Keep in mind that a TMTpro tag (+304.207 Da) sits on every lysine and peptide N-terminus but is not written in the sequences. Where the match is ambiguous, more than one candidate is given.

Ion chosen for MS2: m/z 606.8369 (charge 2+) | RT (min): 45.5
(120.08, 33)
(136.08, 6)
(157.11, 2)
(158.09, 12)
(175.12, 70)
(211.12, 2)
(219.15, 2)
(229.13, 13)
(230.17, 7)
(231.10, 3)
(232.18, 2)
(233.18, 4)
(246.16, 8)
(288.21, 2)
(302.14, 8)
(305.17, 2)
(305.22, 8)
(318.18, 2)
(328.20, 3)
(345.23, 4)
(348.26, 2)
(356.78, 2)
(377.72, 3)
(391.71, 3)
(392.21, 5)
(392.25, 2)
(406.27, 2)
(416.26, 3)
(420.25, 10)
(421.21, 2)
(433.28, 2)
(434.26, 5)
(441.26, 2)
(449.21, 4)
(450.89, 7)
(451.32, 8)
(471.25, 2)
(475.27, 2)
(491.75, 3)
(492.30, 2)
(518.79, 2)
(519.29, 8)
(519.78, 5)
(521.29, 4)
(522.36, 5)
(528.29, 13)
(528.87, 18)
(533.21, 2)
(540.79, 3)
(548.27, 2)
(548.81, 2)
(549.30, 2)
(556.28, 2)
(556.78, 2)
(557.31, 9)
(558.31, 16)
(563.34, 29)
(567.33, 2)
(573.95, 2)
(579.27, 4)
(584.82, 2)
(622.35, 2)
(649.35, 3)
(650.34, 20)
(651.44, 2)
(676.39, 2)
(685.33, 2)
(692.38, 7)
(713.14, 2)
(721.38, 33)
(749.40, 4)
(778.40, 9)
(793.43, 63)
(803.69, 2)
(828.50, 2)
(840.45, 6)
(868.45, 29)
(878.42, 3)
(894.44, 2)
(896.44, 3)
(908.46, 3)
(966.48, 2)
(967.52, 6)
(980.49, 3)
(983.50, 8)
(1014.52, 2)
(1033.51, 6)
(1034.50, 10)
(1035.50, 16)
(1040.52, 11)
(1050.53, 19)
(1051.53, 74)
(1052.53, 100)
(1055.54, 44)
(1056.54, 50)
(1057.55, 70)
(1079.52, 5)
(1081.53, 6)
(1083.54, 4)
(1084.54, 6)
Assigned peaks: y_1 +R (175.12), y_2 +A (246.16), y_3 +V (345.23), y_4 +F (492.30), y_5 +A (563.34), y_6 +E (692.38), y_7 +T (793.43), b_1 +D (420.25), b_2 +T (521.29), b_3 +E (650.34), b_4 +A (721.38), b_5 +F (868.45), b_6 +V (967.52), y_1-H2O (157.11), y_1-NH3 (158.09), y_2-NH3 (229.13), y_3-NH3 (328.20), y_4-NH3 (475.27), a_1 (392.25), a_3 (622.35), a_5 (840.45), int. TEA (302.14), int. AFV (318.18), int. TEAF (449.21), imm. F (120.08), whole tag (305.22)
Candidate: DTEAFVAR (almost certain, 99%)
Calculated mass: 1211.6471 Da
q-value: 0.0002
Protein: Peroxisomal ATPase PEX1 (Pex1, Q5BL07)
Species: Mus musculus
Measured neutral mass: 1211.659 Da

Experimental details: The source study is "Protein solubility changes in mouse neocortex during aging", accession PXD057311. Species sampled: Mus musculus. Protease used: trypsin. Measured on Orbitrap Exploris 480 (HCD).